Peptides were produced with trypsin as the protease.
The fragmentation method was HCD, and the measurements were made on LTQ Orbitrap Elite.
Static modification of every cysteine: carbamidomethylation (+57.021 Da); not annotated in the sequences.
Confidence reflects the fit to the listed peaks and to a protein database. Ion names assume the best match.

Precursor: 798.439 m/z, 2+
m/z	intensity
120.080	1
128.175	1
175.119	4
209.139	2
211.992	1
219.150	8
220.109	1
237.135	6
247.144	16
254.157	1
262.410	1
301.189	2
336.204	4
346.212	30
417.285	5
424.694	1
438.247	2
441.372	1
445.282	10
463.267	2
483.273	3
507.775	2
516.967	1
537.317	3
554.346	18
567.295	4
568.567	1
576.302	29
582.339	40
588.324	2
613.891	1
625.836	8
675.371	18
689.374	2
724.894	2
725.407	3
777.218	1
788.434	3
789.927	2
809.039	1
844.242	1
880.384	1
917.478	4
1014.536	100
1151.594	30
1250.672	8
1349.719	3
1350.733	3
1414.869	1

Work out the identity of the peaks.
175.12 -> y1+ +R, 588.32 -> y4+ +NWL, 689.37 -> y5+ +T, 788.43 -> y6+ +V, 917.48 -> y7+ +E, 1014.54 -> y8+ +P, 507.78 -> y8++, 1151.59 -> y9+ +H, 576.30 -> y9++, 1250.67 -> y10+ +V, 625.84 -> y10++, 1349.72 -> y11+ +V, 675.37 -> y11++, 247.14 -> b2+ +FV, 346.21 -> b3+ +V, 445.28 -> b4+ +V, 582.34 -> b5+ +H, 567.30 -> y9-H2O++, 219.15 -> a2+, 417.29 -> a4+, 554.35 -> a5+, 789.93 -> parent-NH3++, 209.14 -> int(VH-CO), 237.14 -> int(VH), 336.20 -> int(VVH), 120.08 -> imm(F), 1350.73 -> y11+ iso1

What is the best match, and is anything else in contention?
FVVVHPEVTNWLR (prob. 0.99)

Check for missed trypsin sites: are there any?
No, none.

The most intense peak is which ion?
That's y8+ at m/z 1014.536, in other words the last 8 residues (PEVTNWLR), charge 1+.

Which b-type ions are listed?
b2, b3, b4 and b5.